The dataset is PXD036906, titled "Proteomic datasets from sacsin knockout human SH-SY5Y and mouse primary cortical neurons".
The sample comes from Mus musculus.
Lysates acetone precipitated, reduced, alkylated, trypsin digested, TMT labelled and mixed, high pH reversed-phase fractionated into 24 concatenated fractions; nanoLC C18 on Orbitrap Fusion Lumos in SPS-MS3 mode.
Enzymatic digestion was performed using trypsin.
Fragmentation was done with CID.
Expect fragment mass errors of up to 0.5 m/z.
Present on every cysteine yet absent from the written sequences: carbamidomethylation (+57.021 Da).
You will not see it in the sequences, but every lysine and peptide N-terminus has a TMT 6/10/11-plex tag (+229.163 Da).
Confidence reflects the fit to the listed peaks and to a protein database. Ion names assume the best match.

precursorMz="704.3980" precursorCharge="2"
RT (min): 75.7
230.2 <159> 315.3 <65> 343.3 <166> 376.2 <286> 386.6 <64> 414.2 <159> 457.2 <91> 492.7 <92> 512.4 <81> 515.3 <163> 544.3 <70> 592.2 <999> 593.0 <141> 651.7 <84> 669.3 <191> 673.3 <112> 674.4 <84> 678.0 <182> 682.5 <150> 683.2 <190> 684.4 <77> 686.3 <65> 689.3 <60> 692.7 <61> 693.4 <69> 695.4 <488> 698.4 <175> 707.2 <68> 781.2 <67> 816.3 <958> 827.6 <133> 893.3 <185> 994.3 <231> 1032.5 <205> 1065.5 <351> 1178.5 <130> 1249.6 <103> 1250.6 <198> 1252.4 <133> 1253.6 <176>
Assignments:
376.2: y1
592.2: y3
707.2: y4
893.3: y5
1065.5: y7
343.3: b1
414.2: b2
515.3: b3
816.3: b5
1032.5: b7
689.3: y4-H2O
315.3: a1
673.3: a4
695.4: parent-H2O(2+)
593.0: y3+i
Candidate peptides:
1. LATWDSEK (99%)
Mods: only the fixed ones | Theoretical neutral mass: 1406.7811 Da | Mass error: +0.2 ppm | Intensity explained: 59% | Cleavages seen: 6 of 7 | Observed mass: 1406.781 Da